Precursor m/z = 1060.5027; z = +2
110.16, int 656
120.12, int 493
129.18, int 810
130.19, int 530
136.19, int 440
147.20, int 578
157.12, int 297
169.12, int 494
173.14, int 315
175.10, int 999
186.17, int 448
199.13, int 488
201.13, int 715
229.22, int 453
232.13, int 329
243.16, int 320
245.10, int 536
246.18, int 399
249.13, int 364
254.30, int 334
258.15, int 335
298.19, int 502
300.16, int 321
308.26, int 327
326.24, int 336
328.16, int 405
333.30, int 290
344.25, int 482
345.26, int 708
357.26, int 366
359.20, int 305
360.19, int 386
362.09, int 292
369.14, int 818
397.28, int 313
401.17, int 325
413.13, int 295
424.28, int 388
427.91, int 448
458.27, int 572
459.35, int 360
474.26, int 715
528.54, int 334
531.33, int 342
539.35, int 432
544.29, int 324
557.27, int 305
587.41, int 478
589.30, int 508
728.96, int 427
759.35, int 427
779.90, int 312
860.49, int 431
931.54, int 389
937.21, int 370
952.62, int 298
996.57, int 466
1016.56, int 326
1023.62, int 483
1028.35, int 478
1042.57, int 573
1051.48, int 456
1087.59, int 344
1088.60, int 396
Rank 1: (-17.03)-QGEALGPVM(+15.99)SQYTGIDEIGR (very strong, 99%)
Modifications: cyclisation to pyroglutamate on the N-terminus and oxidation on M9; Elemental formula: C90H142N24O33S; Error: +0.8 ppm; Intensity explained: 29%; Bond coverage: 12 of 19; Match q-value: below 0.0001; Precursor neutral mass: 2118.991 Da; Order not shown by the fragments: Q1-G2, L5-G6, P7-Q11, G14-I15
Fragment assignments:
136.19	Y immonium
157.12	y1-H2O
169.12	b2
175.10	y1
232.13	y2
298.19	b3
345.26	y3
369.14	b4
474.26	y4
539.35	b6
589.30	y5
759.35	y7
860.49	y8
1023.62	y9
1051.48	precursor-H2O++

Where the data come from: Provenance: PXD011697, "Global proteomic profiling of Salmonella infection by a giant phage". Conditions of this sample: organism: Salmonella enterica serovar Typhimurium; material: cells; medium: M9CA medium with glucose. Protein cleavage by trypsin. Which instrument? Orbitrap Fusion Lumos. Low-resolution MS/MS; allow 0.5 m/z on fragment masses.